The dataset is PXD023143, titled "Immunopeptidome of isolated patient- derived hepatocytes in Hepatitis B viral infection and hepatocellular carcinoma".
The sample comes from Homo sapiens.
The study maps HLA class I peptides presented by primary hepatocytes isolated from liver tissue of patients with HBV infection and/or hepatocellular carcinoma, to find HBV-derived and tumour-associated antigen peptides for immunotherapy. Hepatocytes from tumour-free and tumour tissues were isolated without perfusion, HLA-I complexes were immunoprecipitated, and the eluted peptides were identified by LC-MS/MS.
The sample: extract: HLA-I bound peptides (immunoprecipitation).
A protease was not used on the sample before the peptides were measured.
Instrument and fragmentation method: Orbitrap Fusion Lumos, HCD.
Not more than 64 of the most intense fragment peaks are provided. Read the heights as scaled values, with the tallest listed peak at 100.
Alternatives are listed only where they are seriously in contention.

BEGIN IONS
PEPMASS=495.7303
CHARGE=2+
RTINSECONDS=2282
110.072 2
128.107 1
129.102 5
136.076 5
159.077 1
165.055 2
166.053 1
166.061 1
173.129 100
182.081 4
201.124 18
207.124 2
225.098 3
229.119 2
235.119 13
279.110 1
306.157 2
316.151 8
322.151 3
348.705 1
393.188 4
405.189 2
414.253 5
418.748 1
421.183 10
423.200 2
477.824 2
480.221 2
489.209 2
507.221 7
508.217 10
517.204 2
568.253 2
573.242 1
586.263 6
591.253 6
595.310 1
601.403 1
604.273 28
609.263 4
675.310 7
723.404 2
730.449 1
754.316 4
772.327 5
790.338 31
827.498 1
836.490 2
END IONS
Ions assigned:
| m/z | ion |
|---|---|
| 182.081 | y1 |
| 507.221 | y4 |
| 604.273 | y5 |
| 675.310 | y6 |
| 790.338 | y7 |
| 201.124 | b2 |
| 316.151 | b3 |
| 489.209 | y4-H2O |
| 586.263 | y5-H2O |
| 772.327 | y7-H2O |
| 173.129 | a2 |
| 207.124 | internal-PH-CO |
| 225.098 | internal-HS |
| 229.119 | internal-LD |
| 235.119 | internal-PH |
| 306.157 | internal-APH |
| 322.151 | internal-PHS |
| 393.188 | internal-APHS |
| 421.183 | internal-DAPH |
| 423.200 | internal-PHST |
| 110.072 | Imm-H |
| 136.076 | Imm-Y |
Putative peptide: SLDAPHSTY
Assignment confidence: very high, 99%
Modifications: none
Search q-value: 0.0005
Protein match: Syntaxin-binding protein 2 (STXBP2, Q15833)
Residues: 146-154